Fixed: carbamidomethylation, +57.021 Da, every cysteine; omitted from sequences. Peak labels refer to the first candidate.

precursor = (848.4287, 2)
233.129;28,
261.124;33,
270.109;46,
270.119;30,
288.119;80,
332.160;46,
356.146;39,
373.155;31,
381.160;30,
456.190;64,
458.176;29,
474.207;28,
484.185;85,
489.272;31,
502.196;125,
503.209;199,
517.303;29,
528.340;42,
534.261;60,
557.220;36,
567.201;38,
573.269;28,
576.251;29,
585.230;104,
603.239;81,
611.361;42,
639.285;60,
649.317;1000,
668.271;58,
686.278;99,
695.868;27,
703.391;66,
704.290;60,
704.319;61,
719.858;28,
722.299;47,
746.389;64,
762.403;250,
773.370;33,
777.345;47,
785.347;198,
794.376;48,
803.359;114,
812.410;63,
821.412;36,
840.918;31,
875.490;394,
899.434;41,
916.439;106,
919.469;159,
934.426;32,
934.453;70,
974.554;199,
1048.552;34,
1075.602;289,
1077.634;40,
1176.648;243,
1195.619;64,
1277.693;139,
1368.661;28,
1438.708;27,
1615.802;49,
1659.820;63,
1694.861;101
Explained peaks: 649.317 = y5, 762.403 = y6, 875.490 = y7, 974.554 = y8, 1075.602 = y9, 1176.648 = y10, 1277.693 = y11, 288.119 = b3, 722.299 = b7, 934.453 = b9, 695.868 = y12-H2O++, 746.389 = y13-H2O++, 270.109 = b3-H2O, 502.196 = b5-H2O, 603.239 = b6-H2O, 704.290 = b7-H2O, 803.359 = b8-H2O, 916.439 = b9-H2O, 356.146 = int. PEE, 503.209 = int. PEEF
Possible peptides:
  EGTMTTTVLLPEEFK	0.99
PTMs: none
Chemical formula: C75H122N16O26S
Bond coverage: 8 of 14
Protein: Sushi domain containing 2 (LOC116035087, A0A8C9Y0K9)

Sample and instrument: The digesting enzyme was trypsin. Mass spectrometer used: timsTOF Pro.